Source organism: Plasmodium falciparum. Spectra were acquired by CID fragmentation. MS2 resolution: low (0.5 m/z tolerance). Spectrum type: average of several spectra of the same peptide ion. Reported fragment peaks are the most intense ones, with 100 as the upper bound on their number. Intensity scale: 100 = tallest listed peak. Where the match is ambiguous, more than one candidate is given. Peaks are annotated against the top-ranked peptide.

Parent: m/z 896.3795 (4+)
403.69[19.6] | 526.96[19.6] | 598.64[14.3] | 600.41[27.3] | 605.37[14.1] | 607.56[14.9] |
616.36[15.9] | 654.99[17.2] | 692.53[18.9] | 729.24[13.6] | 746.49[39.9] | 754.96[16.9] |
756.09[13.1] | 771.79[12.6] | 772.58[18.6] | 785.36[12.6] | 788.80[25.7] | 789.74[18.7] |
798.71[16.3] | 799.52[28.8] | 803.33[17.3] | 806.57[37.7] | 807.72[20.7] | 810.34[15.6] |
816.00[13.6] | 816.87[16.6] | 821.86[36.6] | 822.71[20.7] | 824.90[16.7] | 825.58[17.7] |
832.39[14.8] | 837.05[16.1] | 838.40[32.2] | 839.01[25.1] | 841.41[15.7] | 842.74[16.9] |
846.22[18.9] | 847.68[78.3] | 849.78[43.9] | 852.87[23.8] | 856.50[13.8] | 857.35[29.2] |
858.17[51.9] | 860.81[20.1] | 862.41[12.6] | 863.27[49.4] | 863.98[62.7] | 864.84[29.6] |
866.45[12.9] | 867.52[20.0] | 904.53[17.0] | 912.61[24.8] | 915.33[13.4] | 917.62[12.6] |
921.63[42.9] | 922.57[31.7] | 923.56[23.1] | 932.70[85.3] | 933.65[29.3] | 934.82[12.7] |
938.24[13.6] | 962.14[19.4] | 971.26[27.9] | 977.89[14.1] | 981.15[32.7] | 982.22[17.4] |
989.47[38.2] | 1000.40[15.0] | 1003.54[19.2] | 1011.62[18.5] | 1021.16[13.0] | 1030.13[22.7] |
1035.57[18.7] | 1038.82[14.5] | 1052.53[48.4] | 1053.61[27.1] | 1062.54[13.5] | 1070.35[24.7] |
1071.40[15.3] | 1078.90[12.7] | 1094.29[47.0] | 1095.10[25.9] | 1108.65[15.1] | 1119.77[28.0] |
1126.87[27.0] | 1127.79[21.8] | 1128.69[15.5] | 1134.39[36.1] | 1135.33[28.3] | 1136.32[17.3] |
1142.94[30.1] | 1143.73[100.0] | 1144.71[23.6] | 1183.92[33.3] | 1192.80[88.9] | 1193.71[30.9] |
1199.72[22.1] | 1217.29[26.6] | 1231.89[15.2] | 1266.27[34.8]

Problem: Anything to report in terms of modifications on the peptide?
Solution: Yes, the peptide has phosphorylation on S16.

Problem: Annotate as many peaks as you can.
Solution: 605.37: y5; 692.53: y6; 806.57: y7; 807.72: y7 iso1; 917.62: b8; 921.63: y8; 922.57: y8 iso1; 932.70: y23³⁺ or y16-H3PO4²⁺; 1021.16: b17²⁺; 1052.53: y9; 1053.61: y9 iso1; 1078.90: b18²⁺; 1094.29: b19-H3PO4²⁺ or y27³⁺; 1119.77: y18²⁺; 1142.94: b19²⁺; 1192.80: b20²⁺; 1199.72: y10; 1217.29: b21-H3PO4²⁺; 1266.27: b21²⁺

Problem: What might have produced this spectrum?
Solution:
1) STNNQKDESNLNYLHS[Phospho]DDEVFMDNSSDQKK 90%

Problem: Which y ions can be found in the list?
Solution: y5, y6, y7, y8, y9, y10 and y18.

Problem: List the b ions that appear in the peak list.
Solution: b8, b17, b18, b19, b20 and b21.

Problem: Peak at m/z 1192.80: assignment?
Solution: Identity of m/z 1192.80: b20²⁺ - the first 20 residues (STNNQKDESNLNYLHSDDEV), charge 2+.